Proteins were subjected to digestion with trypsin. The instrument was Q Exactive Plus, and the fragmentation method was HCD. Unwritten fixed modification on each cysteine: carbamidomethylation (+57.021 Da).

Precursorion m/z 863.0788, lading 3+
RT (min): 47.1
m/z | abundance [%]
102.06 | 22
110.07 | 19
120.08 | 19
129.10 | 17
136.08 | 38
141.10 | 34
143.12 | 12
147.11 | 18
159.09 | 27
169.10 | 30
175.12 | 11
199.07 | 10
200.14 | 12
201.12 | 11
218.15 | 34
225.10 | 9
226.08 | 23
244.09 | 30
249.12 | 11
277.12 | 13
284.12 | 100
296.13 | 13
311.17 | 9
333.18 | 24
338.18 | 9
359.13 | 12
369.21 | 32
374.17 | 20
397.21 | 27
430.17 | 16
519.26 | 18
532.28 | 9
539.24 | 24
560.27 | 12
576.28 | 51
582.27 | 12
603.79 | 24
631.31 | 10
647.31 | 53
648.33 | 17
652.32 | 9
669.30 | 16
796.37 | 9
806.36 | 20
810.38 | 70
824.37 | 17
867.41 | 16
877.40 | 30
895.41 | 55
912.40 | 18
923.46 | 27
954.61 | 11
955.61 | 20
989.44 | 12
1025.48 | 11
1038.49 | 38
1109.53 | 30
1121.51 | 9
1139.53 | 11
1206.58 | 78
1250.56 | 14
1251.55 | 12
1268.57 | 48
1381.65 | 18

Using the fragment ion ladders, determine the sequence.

Given a precursor m/z of 863.0788 and a charge of 3+, the neutral mass equals 2586.215 Da.

The y series is read from the C-terminus and starts from water plus a proton (19.018):
y1 147.11: +128.09 = K
y2 218.15: +71.04 = A
y3 333.18: +115.03 = D
y4 519.26: +186.08 = W
y5 576.28: +57.02 = G
y6 647.31: +71.03 = A
y7 810.38: +163.07 = Y
y8 923.46: +113.08 = L/I
y9 1038.49: +115.03 = D
y10 1109.53: +71.04 = A
y11 1206.58: +97.05 = P
Spacing between the final y ion and MH+: 1380.64 = a stretch of undetermined residues

b series, read from the N-terminus, starting from a proton (1.007):
b2 244.09: +243.08 = a gap consistent with D + Q, or E + N, or G + W
b? 824.37: +580.28 = a stretch of undetermined residues
b? 895.41: +71.04 = A
b? 1139.53: +244.12 = a gap consistent with F + P, or L/I + M
b? 1268.57: +129.04 = E
b? 1381.65: +113.08 = L/I

Combined: <gap 243.08><gap 580.28>A<gap 244.12>ELPADLYAGWDAK. These steps give only the mass of each gap. I and L are not distinguished.

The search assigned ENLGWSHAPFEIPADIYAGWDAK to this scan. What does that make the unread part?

- EN: calculated 243.086, observed 243.08
- LGWSH: calculated 580.276, observed 580.28
- PF: calculated 244.121, observed 244.12
The whole peptide comes to 2586.218 Da, against 2586.215 measured.

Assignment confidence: 99%
Fragment assignments: 147.11 [y1] | 218.15 [y2] | 333.18 [y3] | 519.26 [y4] | 576.28 [y5] | 647.31 [y6] | 810.38 [y7] | 923.46 [y8] | 1038.49 [y9] | 1109.53 [y10] | 1206.58 [y11] | 603.79 [y11^2] | 244.09 [b2] | 824.37 [b7] | 895.41 [b8] | 1139.53 [b10] | 1268.57 [b11] | 1381.65 [b12] | 129.10 [y1-H2O] | 200.14 [y2-H2O] | 201.12 [y2-NH3] | 226.08 [b2-H2O] | 582.27 [b5-H2O] | 669.30 [b6-H2O] | 806.36 [b7-H2O] | 877.40 [b8-H2O] | 1121.51 [b10-H2O] | 1250.56 [b11-H2O] | 1251.55 [b11-NH3] | 102.06 [a1] | 796.37 [a7] | 867.41 [a8] | 141.10 [internal-AP-CO] | 169.10 [internal-AP] | 225.10 [internal-SH] | 249.12 [internal-FE-CO] | 277.12 [internal-FE] | 284.12 [internal-PAD] | 296.13 [internal-SHA] | 359.13 [internal-GWD] | 374.17 [internal-PFE] | 397.21 [internal-IPAD] | 430.17 [internal-AGWD] | 560.27 [internal-PADIY] | 631.31 [internal-PADIYA] | 110.07 [H immonium] | 120.08 [F immonium] | 136.08 [Y immonium] | 159.09 [W immonium]